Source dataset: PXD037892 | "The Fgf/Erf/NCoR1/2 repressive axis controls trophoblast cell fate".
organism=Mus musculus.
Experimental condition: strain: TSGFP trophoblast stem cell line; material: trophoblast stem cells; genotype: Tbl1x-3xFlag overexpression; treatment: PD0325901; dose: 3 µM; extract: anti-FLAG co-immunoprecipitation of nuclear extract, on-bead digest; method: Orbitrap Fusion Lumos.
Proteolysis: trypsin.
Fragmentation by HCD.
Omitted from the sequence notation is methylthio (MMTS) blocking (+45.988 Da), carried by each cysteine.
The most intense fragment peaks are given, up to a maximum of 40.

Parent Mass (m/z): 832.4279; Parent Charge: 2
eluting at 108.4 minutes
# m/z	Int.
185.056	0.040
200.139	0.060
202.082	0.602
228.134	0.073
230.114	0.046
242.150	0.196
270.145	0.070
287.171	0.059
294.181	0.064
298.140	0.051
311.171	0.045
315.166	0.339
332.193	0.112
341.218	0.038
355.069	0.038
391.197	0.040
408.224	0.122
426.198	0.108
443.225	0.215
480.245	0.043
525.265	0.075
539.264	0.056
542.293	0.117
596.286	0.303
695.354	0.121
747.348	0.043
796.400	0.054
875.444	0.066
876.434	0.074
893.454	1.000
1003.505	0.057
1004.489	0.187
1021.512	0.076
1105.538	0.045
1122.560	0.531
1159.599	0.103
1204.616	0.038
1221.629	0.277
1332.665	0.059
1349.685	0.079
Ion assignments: 893.454 -> y8, 202.082 -> b2, 1122.560 -> y10, 315.166 -> b3, 596.286 -> y5, 1221.629 -> y11, 443.225 -> b4, 242.150 -> int(LQ), 1004.489 -> y9-NH3, 408.224 -> y3, 695.354 -> y6, 542.293 -> b5, 426.198 -> b4-NH3, 1349.685 -> y12, 1021.512 -> y9, 525.265 -> b5-NH3, 876.434 -> y8-NH3, 228.134 -> int(NL), 875.444 -> y8-H2O, 294.181 -> y2, 200.139 -> int(NL-CO), 1332.665 -> y12-NH3, 287.171 -> a3, 1003.505 -> y9-H2O, 539.264 -> y4, 796.400 -> y7, 298.140 -> b3-NH3, 230.114 -> int(TQ), 1105.538 -> y10-NH3, 185.056 -> b2-NH3, 391.197 -> y3-NH3, 341.218 -> int(LQV)
Shortlist:
- SNLQVTQPTVGMNFK, probability 99%
PTMs: none; Formula: C72H118N20O23S; Mass error: +0.8 ppm; Backbone bonds with an ion: 12 of 14; Source protein: Small ribosomal subunit protein eS17 (Rps17, P63276); Protein positions: 115-129; Organism: Mus musculus; Order taken from the database: S1-N2, F14-K15